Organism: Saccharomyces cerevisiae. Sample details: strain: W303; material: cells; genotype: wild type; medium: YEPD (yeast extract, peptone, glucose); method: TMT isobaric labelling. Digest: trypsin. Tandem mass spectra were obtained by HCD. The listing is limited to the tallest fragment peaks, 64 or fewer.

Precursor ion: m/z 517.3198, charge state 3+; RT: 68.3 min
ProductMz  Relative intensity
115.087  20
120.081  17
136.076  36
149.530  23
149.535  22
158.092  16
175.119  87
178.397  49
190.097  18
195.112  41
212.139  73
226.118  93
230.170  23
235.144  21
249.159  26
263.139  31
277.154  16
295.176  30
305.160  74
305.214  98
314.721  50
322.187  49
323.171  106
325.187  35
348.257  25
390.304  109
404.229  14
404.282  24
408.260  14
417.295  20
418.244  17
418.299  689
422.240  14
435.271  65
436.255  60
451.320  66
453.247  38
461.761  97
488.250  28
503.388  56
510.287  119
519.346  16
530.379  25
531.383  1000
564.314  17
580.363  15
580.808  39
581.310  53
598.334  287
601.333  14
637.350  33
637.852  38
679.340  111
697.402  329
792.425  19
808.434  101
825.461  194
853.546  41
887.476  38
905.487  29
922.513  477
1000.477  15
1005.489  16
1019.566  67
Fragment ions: y1 = 175.119, y2 = 322.187, y3 = 435.271, y4 = 598.334, y5 = 697.402, y6 = 825.461, y7 = 922.513, y7 2+ = 461.761, y8 = 1019.566, y8 2+ = 510.287, b1 = 418.299, b2 = 531.383, b5 = 853.546, y1-NH3 = 158.092, y2-NH3 = 305.160, y3-NH3 = 418.244, y4-NH3 = 581.310, y6-NH3 = 808.434, y7-NH3 = 905.487, y7-NH3 2+ = 453.247, a1 = 390.304, a2 = 503.388, int(PP) = 195.112, int(PQ) = 226.118, int(VY-CO) = 235.144, int(YI-CO) = 249.159, int(VY) = 263.139, int(YI) = 277.154, int(PPQ) = 323.171, int(PQV) = 325.187, int(PPQV) = 422.240, int(IPPQ) = 436.255, int(PQVY) = 488.250, int(PQVYI) = 601.333, imm(F) = 120.081, imm(Y) = 136.076, tag ion = 305.214
Call: (+304.21)-IIPPQVYIFR (99%)
Molecular formula: C70[13C]7H121N15[15N]2O16
Monoisotopic mass: 1548.9353 Da
Source protein: Large ribosomal subunit protein mL67 (MHR1, Q06630)
Organism: Saccharomyces cerevisiae
Observed mass: 1548.938 Da
Stretches of unproven order: none